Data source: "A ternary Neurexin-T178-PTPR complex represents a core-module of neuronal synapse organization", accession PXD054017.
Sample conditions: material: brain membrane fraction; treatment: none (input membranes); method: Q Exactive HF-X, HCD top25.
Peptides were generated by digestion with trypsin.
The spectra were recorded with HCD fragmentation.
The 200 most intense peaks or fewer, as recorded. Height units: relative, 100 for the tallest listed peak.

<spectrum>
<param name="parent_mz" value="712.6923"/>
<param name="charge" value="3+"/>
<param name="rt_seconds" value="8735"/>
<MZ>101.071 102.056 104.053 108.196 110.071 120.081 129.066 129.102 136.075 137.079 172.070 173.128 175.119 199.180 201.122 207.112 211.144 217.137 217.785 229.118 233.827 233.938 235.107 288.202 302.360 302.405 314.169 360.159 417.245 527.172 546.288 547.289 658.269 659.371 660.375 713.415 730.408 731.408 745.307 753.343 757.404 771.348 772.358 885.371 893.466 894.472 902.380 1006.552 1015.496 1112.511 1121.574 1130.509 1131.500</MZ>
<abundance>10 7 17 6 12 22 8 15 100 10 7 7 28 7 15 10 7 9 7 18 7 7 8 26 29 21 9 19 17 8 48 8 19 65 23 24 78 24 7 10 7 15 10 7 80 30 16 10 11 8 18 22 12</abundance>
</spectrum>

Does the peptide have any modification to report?
No modification to report.

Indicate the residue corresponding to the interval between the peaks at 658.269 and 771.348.
The gap is 113.079, which matches leucine or isoleucine (L/I), residue mass 113.084.

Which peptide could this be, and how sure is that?
GAGDEDLIMLDIYAIEELR, probability 99%

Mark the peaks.
175.12 is y1+, 288.20 is y2+, 417.25 is y3+, 546.29 is y4+, 659.37 is y5+, 730.41 is y6+, 893.47 is y7+, 1006.55 is y8+, 1121.57 is y9+, 129.07 is b2+, 658.27 is b7+, 771.35 is b8+, 902.38 is b9+, 1130.51 is b11+, 527.17 is b6-H2O+, 753.34 is b8-H2O+, 1112.51 is b11-H2O+, 101.07 is a2+, 201.12 is internal-DL-CO, 207.11 is internal-YA-CO, 229.12 is internal-DL, 235.11 is internal-YA, 314.17 is internal-AIE, 360.16 is internal-MLD, 102.06 is immonium E, 104.05 is immonium M, 136.08 is immonium Y, 137.08 is immonium Y M+1, 547.29 is y4+ M+1, 660.38 is y5+ M+1, 731.41 is y6+ M+1, 772.36 is b8+ M+1, 894.47 is y7+ M+1, 1131.50 is b11+ M+1

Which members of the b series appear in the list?
b2, b7, b8, b9 and b11.